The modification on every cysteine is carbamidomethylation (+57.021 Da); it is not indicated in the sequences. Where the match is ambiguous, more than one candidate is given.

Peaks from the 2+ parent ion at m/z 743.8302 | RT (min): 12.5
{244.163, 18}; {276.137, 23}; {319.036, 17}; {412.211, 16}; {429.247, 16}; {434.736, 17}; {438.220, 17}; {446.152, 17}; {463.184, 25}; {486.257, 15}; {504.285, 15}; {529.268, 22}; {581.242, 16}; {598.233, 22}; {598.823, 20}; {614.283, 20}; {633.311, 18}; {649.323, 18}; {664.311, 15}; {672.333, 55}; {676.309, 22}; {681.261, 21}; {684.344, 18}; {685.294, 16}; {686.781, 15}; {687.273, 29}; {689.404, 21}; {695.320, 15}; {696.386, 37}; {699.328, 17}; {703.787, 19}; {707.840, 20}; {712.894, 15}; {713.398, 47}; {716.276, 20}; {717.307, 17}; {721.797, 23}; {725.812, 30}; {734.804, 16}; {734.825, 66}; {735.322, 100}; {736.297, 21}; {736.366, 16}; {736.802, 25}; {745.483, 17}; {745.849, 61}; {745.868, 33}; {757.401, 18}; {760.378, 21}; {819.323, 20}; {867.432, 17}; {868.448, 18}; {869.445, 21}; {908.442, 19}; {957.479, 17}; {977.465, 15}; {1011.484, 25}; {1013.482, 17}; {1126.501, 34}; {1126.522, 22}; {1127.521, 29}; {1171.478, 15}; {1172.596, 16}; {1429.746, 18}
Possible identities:
* CTVDGSPHELESR [90%]
Mods: only the fixed ones
Calculated mass: 1485.6518 Da
Bonds covered: 5 of 12
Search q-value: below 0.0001
Species: Homo sapiens
Precursor neutral mass: 1485.646 Da
Ion assignments:
{244.163, 18} "unassigned"; {276.137, 23} "unassigned"; {319.036, 17} "unassigned"; {412.211, 16} "unassigned"; {429.247, 16} "unassigned"; {434.736, 17} "unassigned"; {438.220, 17} "unassigned"; {446.152, 17} "unassigned"; {463.184, 25} "unassigned"; {486.257, 15} "unassigned"; {504.285, 15} "y_4"; {529.268, 22} "unassigned"; {581.242, 16} "unassigned"; {598.233, 22} "unassigned"; {598.823, 20} "unassigned"; {614.283, 20} "unassigned"; {633.311, 18} "y_5"; {649.323, 18} "unassigned"; {664.311, 15} "unassigned"; {672.333, 55} "unassigned"; {676.309, 22} "unassigned"; {681.261, 21} "unassigned"; {684.344, 18} "unassigned"; {685.294, 16} "unassigned"; {686.781, 15} "unassigned"; {687.273, 29} "unassigned"; {689.404, 21} "unassigned"; {695.320, 15} "unassigned"; {696.386, 37} "unassigned"; {699.328, 17} "unassigned"; {703.787, 19} "unassigned"; {707.840, 20} "unassigned"; {712.894, 15} "unassigned"; {713.398, 47} "unassigned"; {716.276, 20} "unassigned"; {717.307, 17} "unassigned"; {721.797, 23} "unassigned"; {725.812, 30} "unassigned"; {734.804, 16} "unassigned"; {734.825, 66} "parent-H2O++"; {735.322, 100} "parent-NH3++"; {736.297, 21} "unassigned"; {736.366, 16} "unassigned"; {736.802, 25} "unassigned"; {745.483, 17} "unassigned"; {745.849, 61} "unassigned"; {745.868, 33} "unassigned"; {757.401, 18} "unassigned"; {760.378, 21} "unassigned"; {819.323, 20} "unassigned"; {867.432, 17} "y_7"; {868.448, 18} "unassigned"; {869.445, 21} "unassigned"; {908.442, 19} "unassigned"; {957.479, 17} "unassigned"; {977.465, 15} "unassigned"; {1011.484, 25} "y_9"; {1013.482, 17} "unassigned"; {1126.501, 34} "unassigned"; {1126.522, 22} "y_10"; {1127.521, 29} "y_10 isotope"; {1171.478, 15} "unassigned"; {1172.596, 16} "unassigned"; {1429.746, 18} "unassigned"

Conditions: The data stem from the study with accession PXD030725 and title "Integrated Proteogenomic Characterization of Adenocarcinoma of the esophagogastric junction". Organism of origin: Homo sapiens. The sample: material: esophagogastric junction tissue. Enzyme used for proteolysis: trypsin. Spectra from autoflex.